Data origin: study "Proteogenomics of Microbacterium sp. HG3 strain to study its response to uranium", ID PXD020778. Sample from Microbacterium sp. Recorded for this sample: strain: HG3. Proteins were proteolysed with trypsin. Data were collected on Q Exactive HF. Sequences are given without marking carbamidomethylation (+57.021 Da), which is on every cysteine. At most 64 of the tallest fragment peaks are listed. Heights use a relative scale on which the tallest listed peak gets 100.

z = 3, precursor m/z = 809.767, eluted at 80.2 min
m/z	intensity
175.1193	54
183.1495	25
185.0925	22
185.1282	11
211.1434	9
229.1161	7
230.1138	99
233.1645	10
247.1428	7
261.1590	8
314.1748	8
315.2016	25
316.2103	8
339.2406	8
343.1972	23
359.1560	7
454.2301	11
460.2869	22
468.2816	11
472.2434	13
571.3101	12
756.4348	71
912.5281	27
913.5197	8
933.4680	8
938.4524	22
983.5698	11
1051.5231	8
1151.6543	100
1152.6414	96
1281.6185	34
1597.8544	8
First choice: SAAIEVFLADGTTPAAGVPLKAGDR
Est. probability: 0.90
Modifications: none | Cleavages seen: 9 of 24 | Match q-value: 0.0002 | Precursor neutral mass: 2426.279 Da
Marked peaks: {"175.1193": "y(1)", "183.1495": "PL-CO internal", "185.1282": "AI internal", "211.1434": "PL internal", "230.1138": "b(3)", "233.1645": "FL-CO internal", "247.1428": "VF internal", "261.1590": "FL internal", "315.2016": "a(4)", "339.2406": "PLK internal", "343.1972": "b(4)", "454.2301": "b(5)-H2O", "472.2434": "b(5)", "571.3101": "b(6)", "756.4348": "y(7)", "912.5281": "y(9)", "983.5698": "y(10)", "1151.6543": "y(12)"}